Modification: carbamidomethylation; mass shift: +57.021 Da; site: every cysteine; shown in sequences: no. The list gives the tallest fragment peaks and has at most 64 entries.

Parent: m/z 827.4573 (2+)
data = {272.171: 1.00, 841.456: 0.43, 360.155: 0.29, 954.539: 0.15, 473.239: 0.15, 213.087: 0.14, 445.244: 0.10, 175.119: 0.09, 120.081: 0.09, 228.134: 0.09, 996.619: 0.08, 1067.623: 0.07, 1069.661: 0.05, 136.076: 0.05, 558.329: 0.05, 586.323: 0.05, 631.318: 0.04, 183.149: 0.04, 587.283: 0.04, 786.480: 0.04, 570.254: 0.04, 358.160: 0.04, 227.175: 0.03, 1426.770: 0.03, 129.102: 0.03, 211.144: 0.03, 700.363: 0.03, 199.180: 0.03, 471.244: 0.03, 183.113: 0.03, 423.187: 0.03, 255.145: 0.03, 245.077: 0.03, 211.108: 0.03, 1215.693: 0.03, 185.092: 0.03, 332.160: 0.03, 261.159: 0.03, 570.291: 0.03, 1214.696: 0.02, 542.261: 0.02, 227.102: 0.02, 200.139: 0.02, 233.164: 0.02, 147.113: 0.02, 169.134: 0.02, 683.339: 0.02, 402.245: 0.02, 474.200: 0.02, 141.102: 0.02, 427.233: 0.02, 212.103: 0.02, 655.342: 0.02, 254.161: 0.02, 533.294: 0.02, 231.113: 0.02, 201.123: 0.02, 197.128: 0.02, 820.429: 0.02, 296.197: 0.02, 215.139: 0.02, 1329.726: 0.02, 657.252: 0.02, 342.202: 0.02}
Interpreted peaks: 175.119 = y1; 272.171 = y2; 631.318 = y5; 841.456 = y7; 954.539 = y8; 1067.623 = y9; 1214.696 = y10; 1329.726 = y11; 1426.770 = y12; 228.134 = b2; 587.283 = b5; 700.363 = b6; 254.161 = y2-18; 255.145 = y2-17; 211.108 = b2-17; 423.187 = b4-17; 570.254 = b5-17; 683.339 = b6-17; 200.139 = a2; 183.149 = int(LP-28); 185.092 = int(PD-28); 199.180 = int(IL-28); 211.144 = int(LP); 212.103 = int(NP); 213.087 = int(PD); 227.175 = int(IL); 233.164 = int(FI-28); 261.159 = int(FI); 360.155 = int(PDF); 473.239 = int(PDFI); 474.200 = int(NPDF); 570.291 = int(PLPFD); 586.323 = int(PDFIL); 120.081 = immonium F; 1215.693 = y10 iso1
Proposed peptide: LNPDFILPLPFDPR 99%
PTMs: none | Monoisotopic mass: 1652.8926 Da | Mass error: +4.5 ppm | Bonds covered: 9 of 13 | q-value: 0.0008 | Species: Acetivibrio thermocellus | Precursor neutral mass: 1652.900 Da

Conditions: The sample: organism: SEM1b microbial consortium (Ruminiclostridium thermocellum, Coprothermobacter proteolyticus, Methanothermobacter thermautotrophicus and others); material: cells from culture; medium: spruce cellulose medium; time: 23 h. Proteins were subjected to digestion with trypsin. For these measurements the instrument was Q Exactive and fragmentation was done by HCD.